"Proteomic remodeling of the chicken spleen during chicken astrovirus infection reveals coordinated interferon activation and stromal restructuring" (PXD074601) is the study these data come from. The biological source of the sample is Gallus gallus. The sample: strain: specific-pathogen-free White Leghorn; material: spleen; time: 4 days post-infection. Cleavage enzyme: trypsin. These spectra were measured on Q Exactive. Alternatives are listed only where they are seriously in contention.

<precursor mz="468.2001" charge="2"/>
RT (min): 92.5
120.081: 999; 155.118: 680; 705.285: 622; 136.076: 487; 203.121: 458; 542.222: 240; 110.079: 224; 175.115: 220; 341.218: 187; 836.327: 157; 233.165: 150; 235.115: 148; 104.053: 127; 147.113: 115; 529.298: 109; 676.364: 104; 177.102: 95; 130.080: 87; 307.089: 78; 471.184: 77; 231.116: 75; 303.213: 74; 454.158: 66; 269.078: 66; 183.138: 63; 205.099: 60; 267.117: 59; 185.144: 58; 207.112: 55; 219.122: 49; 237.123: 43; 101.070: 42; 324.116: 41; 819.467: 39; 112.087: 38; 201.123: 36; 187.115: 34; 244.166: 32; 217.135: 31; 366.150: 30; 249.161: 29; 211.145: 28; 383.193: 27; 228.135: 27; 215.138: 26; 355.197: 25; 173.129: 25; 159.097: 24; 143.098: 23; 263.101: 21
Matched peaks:
- 324.116: y2
- 471.184: y3
- 542.222: y4
- 705.285: y5
- 836.327: y6
- 231.116: b2
- 307.089: y2-17
- 454.158: y3-17
- 263.101: y4-17(2+)
- 203.121: a2
- 366.150: internal MYA
- 104.053: immonium M
- 112.087: immonium R-17
- 120.081: immonium F
- 136.076: immonium Y
Best match: VMYAFC[Methylthio]R
Estimated confidence: 0.99
Alternative assignments: none
PTMs: methylthio (MMTS) blocking on C6
Molecular formula: C41H62N10O9S3
Error: -0.7 ppm
Explained intensity: 53%
From protein: Drebrin like (DBNL, A0A8V0Z2V6)
Location: 62-68
Protein's organism: Gallus gallus
Precursor neutral mass: 934.386 Da
Residues whose order the peaks leave open: C6-R7